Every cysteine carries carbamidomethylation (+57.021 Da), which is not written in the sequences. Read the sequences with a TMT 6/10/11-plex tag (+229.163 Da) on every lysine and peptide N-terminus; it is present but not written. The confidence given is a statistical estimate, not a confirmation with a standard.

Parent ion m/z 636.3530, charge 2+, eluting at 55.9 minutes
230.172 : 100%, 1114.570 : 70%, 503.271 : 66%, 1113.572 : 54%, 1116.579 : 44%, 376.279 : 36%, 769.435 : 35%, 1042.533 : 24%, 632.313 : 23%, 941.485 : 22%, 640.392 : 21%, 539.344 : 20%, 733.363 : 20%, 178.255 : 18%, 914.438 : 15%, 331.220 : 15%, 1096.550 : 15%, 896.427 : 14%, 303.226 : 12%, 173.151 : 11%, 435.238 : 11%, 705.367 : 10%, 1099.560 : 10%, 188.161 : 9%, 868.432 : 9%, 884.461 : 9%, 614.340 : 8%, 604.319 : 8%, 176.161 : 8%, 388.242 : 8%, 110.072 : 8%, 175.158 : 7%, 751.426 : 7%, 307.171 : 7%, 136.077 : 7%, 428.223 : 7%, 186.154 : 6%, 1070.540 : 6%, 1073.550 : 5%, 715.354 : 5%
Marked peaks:
ion	m/z
y1+ +K	376.28
y2+ +Y	539.34
y3+ +T	640.39
y4+ +E	769.44
y5+ +D	884.46
y6+ +G	941.49
b1+ +T	331.22
b2+ +G	388.24
b3+ +D	503.27
b4+ +E	632.31
b5+ +T	733.36
b6+ +Y	896.43
y4-H2O+	751.43
b5-H2O+	715.35
a1+	303.23
a4+	604.32
a5+	705.37
a6+	868.43
imm Y	136.08
tag ion	230.17
Top hit: TGDETYK [confident, 99%]
Precursor mass error: +8.1 ppm | Share of listed intensity explained: 57% | Protein match: Cytochrome bd ubiquinol oxidase subunit I (Dhaf_1310, B8G248) | Residues: 42-48 | Protein's organism: Desulfitobacterium hafniense | Neutral mass: 1270.691 Da

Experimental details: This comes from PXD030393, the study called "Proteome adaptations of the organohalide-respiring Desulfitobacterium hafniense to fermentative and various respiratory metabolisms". The material is from Desulfitobacterium hafniense DCB-2. Proteins were proteolysed with trypsin. Setup: Orbitrap Fusion Lumos, HCD.